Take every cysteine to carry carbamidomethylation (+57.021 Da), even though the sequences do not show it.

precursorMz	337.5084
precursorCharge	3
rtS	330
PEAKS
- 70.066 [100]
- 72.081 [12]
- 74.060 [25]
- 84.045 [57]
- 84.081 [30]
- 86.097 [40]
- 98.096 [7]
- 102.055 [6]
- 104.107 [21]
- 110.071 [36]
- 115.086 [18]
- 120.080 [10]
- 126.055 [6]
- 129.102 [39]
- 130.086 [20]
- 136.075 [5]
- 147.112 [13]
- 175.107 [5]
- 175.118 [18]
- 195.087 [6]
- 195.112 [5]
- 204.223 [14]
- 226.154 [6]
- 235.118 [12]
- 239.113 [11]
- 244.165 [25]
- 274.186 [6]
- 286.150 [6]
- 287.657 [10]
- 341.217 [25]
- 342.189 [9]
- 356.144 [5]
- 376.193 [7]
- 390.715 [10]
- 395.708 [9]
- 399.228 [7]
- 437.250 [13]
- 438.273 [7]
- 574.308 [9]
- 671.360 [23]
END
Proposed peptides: not identified
Neutral mass: 1009.503 Da

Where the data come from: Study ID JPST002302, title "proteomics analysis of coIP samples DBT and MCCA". The biological material was derived from Mus musculus. Conditions of this sample: genotype: wild type; treatment: anti-MCCA antibody pull-down. Protease for the digest: trypsin. Instrument: Q Exactive; fragmentation: HCD.